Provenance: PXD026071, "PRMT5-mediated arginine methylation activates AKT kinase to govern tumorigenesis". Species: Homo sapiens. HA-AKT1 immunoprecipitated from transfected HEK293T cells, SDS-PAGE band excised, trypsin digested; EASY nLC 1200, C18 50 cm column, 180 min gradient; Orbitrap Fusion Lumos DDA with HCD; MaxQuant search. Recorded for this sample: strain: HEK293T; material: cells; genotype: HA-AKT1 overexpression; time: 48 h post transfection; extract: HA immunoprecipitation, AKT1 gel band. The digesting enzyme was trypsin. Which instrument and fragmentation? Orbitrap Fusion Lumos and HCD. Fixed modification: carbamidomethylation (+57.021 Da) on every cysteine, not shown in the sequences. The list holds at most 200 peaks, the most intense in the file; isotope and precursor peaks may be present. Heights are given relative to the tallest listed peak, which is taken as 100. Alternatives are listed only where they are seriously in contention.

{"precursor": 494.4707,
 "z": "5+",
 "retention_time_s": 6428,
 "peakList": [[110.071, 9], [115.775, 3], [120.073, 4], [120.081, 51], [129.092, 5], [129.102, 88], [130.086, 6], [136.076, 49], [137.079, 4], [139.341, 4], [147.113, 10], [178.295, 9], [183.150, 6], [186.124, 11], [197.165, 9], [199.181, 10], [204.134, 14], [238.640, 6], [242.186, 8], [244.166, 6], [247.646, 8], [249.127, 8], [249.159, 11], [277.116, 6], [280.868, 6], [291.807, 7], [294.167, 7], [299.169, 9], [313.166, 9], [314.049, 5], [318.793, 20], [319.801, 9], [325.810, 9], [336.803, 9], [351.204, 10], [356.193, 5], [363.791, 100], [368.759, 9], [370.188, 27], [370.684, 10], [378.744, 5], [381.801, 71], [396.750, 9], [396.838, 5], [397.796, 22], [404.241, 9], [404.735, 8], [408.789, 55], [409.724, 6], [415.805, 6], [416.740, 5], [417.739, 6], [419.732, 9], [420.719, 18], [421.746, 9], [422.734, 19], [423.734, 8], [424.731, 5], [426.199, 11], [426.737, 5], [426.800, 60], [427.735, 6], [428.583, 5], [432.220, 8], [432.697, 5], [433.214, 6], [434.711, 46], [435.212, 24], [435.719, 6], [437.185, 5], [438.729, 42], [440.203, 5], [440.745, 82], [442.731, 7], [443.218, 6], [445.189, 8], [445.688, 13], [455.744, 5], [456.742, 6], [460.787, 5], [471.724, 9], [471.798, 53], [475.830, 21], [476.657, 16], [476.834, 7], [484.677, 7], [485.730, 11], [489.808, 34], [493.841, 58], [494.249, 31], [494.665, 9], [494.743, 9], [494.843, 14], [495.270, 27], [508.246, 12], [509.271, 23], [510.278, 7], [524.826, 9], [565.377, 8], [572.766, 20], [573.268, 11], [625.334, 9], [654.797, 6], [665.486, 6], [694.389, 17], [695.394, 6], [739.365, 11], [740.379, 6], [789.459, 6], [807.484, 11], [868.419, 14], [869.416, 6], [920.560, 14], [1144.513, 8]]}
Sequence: HRVTMNEFEYLKLLGKGTFGK
Assignment confidence: 0.99
Modified residues: none
Monoisotopic mass: 2467.3046 Da
Bonds covered: 15 of 20
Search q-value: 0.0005
Protein's organism: Homo sapiens
Neutral mass: 2467.317 Da
Residues the ladder does not order: H1-R2, V3-T4, Y10-L11, G15-K16, G17-T18
Annotation: Imm-H = 110.07, Imm-F = 120.08, y1-18 = 129.10, y1-17 = 130.09, Imm-Y = 136.08, Imm-Y 13C = 137.08, y1 = 147.11, y2-18 = 186.12, y2 = 204.13, b4-18^2+ = 238.64, b4^2+ = 247.65, b2 = 294.17, b5^2+ = 313.17, y3 = 351.20, b6^2+ = 370.19, y8^2+ = 404.24, b7-17^2+ = 426.20, b7^2+ = 434.71, b7^2+ 13C = 435.21, y9^2+ = 460.79, b8^2+ = 508.25, y5 = 509.27, y5 13C = 510.28, y10^2+ = 524.83, b9^2+ = 572.77, b9^2+ 13C = 573.27, b5 = 625.33, y7 = 694.39, y7 13C = 695.39, b6 = 739.37, y8-18 = 789.46, y8 = 807.48, b7 = 868.42, b7 13C = 869.42, y9 = 920.56, b9 = 1144.51